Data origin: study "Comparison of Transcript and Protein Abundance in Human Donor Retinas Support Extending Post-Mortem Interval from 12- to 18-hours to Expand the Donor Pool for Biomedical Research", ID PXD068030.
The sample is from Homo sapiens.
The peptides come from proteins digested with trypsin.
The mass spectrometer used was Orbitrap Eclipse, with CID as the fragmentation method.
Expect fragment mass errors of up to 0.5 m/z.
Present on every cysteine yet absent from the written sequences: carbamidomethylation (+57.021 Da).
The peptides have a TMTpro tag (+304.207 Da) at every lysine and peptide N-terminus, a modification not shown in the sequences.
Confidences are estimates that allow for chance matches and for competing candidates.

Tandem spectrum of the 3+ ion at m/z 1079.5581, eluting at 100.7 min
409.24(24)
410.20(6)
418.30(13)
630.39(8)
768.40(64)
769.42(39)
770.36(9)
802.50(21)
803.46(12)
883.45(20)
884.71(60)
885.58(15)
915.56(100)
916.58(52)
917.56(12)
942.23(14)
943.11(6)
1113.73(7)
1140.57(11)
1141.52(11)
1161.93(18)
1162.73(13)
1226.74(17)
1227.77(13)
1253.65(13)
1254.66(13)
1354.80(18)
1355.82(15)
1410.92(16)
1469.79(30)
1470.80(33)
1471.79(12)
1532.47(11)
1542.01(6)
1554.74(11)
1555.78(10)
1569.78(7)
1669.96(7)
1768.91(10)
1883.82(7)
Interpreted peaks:
y3	409.24
y6	768.40
y7	883.45
y9	1140.57
y10	1253.65
y17++	942.23
y21++	1161.93
b1	418.30
b3	630.39
b5	802.50
b6	915.56
b8	1113.73
b9	1226.74
b10	1354.80
b15++ or y16++	884.71
b11 or y12	1469.79
y3 13C	410.20
y6 13C	769.42
b5 13C	803.46
b6 13C	916.58
b9 13C	1227.77
y10 13C	1254.66
b10 13C	1355.82
Putative peptide: LPDTALPTLQN(+0.98)GAAVTDLAWDPFDPHR (confidence 30%)
Measured neutral mass: 3235.652 Da